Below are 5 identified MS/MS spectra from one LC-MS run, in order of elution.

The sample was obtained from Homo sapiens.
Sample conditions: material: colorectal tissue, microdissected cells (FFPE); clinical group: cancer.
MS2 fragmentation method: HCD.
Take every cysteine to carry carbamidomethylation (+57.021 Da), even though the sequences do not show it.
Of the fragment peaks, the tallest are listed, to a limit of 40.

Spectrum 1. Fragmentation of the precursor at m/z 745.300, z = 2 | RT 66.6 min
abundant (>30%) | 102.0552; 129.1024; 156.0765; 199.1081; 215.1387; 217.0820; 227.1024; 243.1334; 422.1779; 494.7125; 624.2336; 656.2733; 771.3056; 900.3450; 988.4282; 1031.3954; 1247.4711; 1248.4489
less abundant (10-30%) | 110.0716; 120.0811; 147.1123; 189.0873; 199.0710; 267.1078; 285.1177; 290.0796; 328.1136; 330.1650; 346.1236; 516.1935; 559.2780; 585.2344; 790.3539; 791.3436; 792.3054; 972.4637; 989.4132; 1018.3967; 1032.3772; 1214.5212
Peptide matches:
- LESEMEDAYHEH | 0.99
Mods: none
Molecular formula: C62H88N16O25S
What each peak is: 243.1334 [b(2)], 215.1387 [a(2)], 771.3056 [y(6)], 900.3450 [y(7)], 1247.4711 [y(10)], 1031.3954 [y(8)], 422.1779 [y(3)], 217.0820 [ES internal], 102.0552 [Imm-E], 624.2336 [y(10)^2+], 656.2733 [y(5)], 156.0765 [y(1)], 585.2344 [y(4)], 110.0716 [Imm-H], 267.1078 [y(2)-H2O], 330.1650 [b(3)], 189.0873 [ES-CO internal], 285.1177 [y(2)], 199.0710 [ES-H2O internal], 346.1236 [ESE internal], 516.1935 [y(8)^2+], 328.1136 [ESE-H2O internal]

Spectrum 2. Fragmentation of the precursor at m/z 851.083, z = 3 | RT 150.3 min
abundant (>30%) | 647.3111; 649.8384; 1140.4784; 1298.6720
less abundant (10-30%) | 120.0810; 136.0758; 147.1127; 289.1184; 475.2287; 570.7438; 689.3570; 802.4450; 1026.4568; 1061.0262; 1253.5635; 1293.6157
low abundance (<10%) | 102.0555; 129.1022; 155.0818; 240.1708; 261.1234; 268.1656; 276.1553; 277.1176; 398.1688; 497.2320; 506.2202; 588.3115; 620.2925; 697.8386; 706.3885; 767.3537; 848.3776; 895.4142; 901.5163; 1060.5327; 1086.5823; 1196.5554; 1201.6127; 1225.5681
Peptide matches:
- [Acetyl]-SSSSLEKSYELPDGQVITIGNER | 0.90
Mods: acetylation on the N-terminus
Molecular formula: C108H175N29O42
What each peak is: 649.8384 [y(12)^2+], 1298.6720 [y(12)], 689.3570 [y(6)], 802.4450 [y(7)], 136.0758 [Imm-Y], 475.2287 [y(4)], 1201.6127 [y(11)], 398.1688 [PDGQ internal], 588.3115 [y(5)], 497.2320 [b(9)-H2O^2+], 901.5163 [y(8)], 102.0555 [a(1)], 706.3885 [y(13)^2+], 1086.5823 [y(10)]

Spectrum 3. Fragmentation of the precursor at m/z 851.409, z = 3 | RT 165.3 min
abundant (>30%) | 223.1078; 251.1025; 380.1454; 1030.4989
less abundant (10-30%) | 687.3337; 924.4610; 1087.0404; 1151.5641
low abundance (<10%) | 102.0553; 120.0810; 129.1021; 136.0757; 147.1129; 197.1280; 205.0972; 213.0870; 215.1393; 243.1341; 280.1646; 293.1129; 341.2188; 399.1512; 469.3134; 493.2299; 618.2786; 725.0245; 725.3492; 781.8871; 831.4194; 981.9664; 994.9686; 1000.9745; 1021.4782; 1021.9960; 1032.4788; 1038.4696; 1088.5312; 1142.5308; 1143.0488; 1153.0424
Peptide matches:
- SYELPDGQ[Deamidated]VITIGNERFRCPEA | 0.90
Mods: deamidation on Q8
Molecular formula: C110H170N30O38S
What each peak is: 1030.4989 [y(18)^2+], 223.1078 [a(2)], 380.1454 [b(3)], 251.1025 [b(2)], 924.4610 [y(16)^2+], 1087.0404 [y(19)^2+], 1151.5641 [y(20)^2+], 136.0757 [Imm-Y], 120.0810 [Imm-F], 981.9664 [y(17)^2+], 1021.9960 [y(18)-NH3^2+], 725.3492 [y(12)^2+], 493.2299 [b(4)], 831.4194 [y(14)^2+], 215.1393 [IT internal], 781.8871 [y(13)^2+], 725.0245 [y(19)^3+], 102.0553 [Imm-E], 243.1341 [EL internal], 293.1129 [YE internal], 197.1280 [IT-H2O internal], 1021.4782 [y(18)-H2O^2+], 1143.0488 [y(20)-NH3^2+], 399.1512 [PDGQ[Deamidated] internal], 618.2786 [y(10)^2+], 213.0870 [PD internal]

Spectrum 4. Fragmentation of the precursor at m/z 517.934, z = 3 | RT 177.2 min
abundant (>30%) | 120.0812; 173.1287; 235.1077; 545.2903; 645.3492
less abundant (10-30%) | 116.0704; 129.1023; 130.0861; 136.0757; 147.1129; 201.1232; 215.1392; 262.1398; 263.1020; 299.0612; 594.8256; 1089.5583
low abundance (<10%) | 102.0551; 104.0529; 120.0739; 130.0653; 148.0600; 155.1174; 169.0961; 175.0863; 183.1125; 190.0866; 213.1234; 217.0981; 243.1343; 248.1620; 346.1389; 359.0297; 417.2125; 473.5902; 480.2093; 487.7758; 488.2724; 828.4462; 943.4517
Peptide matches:
- N[Deamidated]FTVDQIRAIMDK | 0.99
Mods: deamidation on N1
Molecular formula: C67H110N18O22S
What each peak is: 235.1077 [a(2)], 120.0812 [Imm-F], 645.3492 [y(11)^2+], 173.1287 [TV-CO internal], 545.2903 [y(9)^2+], 147.1129 [y(1)], 594.8256 [y(10)^2+], 130.0861 [y(1)-NH3], 129.1023 [y(1)-H2O], 201.1232 [TV internal], 263.1020 [b(2)], 262.1398 [y(2)], 183.1125 [TV-H2O internal], 104.0529 [Imm-M], 487.7758 [y(8)^2+], 346.1389 [b(3)-H2O]

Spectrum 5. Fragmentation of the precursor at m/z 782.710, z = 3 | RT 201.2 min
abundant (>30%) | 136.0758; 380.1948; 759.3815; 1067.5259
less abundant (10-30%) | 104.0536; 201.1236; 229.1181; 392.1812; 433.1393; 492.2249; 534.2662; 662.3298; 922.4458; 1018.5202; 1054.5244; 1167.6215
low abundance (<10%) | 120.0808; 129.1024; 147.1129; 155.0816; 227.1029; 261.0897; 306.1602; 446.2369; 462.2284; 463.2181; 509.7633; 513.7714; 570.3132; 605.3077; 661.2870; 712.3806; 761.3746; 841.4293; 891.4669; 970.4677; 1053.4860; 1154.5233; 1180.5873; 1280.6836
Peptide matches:
- DLYANTVLSGGTTMYPGIADRM | 0.99
Mods: none
Molecular formula: C101H160N26O34S2
What each peak is: 759.3815 [y(7)], 136.0758 [Imm-Y], 380.1948 [y(7)^2+], 922.4458 [y(8)], 201.1236 [a(2)], 229.1181 [b(2)], 662.3298 [y(6)], 392.1812 [b(3)], 104.0536 [Imm-M], 492.2249 [y(4)], 306.1602 [y(2)], 1053.4860 [y(9)], 463.2181 [b(4)], 605.3077 [y(5)], 155.0816 [PG internal], 1154.5233 [y(10)], 661.2870 [b(6)-NH3]
Probable co-eluting peptide: VGQHLGALDYLLPEEYTSTLK (3+, m/z 783.08): 147.1129 [y(1)], 841.4293 [y(7)], 891.4669 [b(9)], 970.4677 [y(8)], 1067.5259 [y(9)], 1167.6215 [b(11)]